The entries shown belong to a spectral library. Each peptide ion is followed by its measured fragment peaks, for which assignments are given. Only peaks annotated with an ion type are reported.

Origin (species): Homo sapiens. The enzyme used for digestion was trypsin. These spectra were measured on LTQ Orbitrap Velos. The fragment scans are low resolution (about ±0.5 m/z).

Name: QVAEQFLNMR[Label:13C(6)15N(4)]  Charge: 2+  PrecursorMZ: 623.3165
m/z 411.14 intensiteit 3 "b(4)-17"
m/z 430.18 intensiteit 9 "y(3)"
m/z 543.31 intensiteit 8 "y(4)"
m/z 614.28 intensiteit 100 "precursor-18^2"
m/z 686.29 intensiteit 10 "b(6)-17"
m/z 687.35 intensiteit 4 "b(6)-17 13C"
m/z 690.33 intensiteit 10 "y(5)"
m/z 818.35 intensiteit 10 "y(6)"
Posterior probability: 99%

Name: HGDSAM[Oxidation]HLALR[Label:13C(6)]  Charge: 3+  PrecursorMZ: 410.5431
m/z 195.13 intensiteit 30 "b(2)"
m/z 199.13 intensiteit 43 "b(4)^2"
m/z 234.79 intensiteit 31 "b(5)^2"
m/z 292.14 intensiteit 18 "b(3)-18"
m/z 308.16 intensiteit 100 "y(5)^2 or b(6)^2"
m/z 468.22 intensiteit 77 "b(5)"
m/z 615.28 intensiteit 53 "y(5) or b(6)"
Posterior probability: 90%